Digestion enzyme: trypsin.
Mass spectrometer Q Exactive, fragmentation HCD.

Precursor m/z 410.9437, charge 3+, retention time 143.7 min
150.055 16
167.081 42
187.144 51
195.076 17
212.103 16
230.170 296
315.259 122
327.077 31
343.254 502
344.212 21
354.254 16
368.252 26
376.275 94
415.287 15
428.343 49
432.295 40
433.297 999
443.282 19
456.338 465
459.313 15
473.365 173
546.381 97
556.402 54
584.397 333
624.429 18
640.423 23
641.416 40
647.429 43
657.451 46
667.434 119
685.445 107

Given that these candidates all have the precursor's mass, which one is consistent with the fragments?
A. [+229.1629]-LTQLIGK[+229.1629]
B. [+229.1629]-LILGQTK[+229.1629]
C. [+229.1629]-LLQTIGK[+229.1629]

Choice C, [+229.1629]-LLQTIGK[+229.1629]. Tally of matched b and y ions: 5 for A, 3 for B and 8 for C.

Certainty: almost certain
Peak identities:
- 230.170: whole tag
- 315.259: a1
- 343.254: b1
- 376.275: y1
- 415.287: y2-H2O
- 428.343: a2
- 433.297: y2
- 456.338: b2
- 546.381: y3
- 556.402: a3
- 584.397: b3
- 647.429: y4
- 657.451: a4
- 667.434: b4-H2O
- 685.445: b4